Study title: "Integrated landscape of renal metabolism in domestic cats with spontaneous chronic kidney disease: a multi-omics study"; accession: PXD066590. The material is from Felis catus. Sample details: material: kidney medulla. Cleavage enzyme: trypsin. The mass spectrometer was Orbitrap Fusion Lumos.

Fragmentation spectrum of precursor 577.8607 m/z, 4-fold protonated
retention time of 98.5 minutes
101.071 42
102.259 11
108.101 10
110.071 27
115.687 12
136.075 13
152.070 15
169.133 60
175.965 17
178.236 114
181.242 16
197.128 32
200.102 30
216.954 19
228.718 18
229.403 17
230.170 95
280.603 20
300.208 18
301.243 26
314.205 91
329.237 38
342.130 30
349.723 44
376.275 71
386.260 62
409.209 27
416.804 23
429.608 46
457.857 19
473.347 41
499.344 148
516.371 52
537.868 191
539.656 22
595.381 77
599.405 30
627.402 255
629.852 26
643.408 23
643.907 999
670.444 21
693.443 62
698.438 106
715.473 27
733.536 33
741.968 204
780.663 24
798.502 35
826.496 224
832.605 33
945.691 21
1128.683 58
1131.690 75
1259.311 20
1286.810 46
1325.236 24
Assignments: 376.275 [y1 +K(tmt)]; 733.536 [y2 +K(tmt)]; 832.605 [y3 +V]; 416.804 [y3++]; 945.691 [y4 +I]; 473.347 [y4++]; 537.868 [y5++ +E]; 595.381 [y6++ +D]; 1286.810 [y7 +P]; 643.907 [y7++]; 429.608 [y7+++]; 693.443 [y8++ +V]; 741.968 [y9++ +P]; 329.237 [b1 +(tmt)-V]; 386.260 [b2 +G]; 499.344 [b3 +L]; 627.402 [b4 +Q]; 698.438 [b5 +A]; 826.496 [b6 +Q]; 301.243 [a1]; 599.405 [a4]; 670.444 [a5]; 798.502 [a6]; 169.133 [int(PV-CO)]; 197.128 [int(PV)]; 200.102 [int(QA)]; 342.130 [int(PDE)]; 409.209 [int(PVPD)]; 101.071 [imm(Q)]; 230.170 [whole tag]
Top candidate: (tmt)-VGLQAQPVPDEIVK(tmt)K(tmt), probability 99%
Formula: C97[13C]12H185N22[15N]3O28; Calculated mass: 2307.4135 Da; Share of listed intensity explained: 79%; Cleavages seen: 14 of 14; Source protein: Ankyrin 3 (ANK3, A0ABI7YPN3); Protein positions: 1187-1201; Protein's organism: Felis catus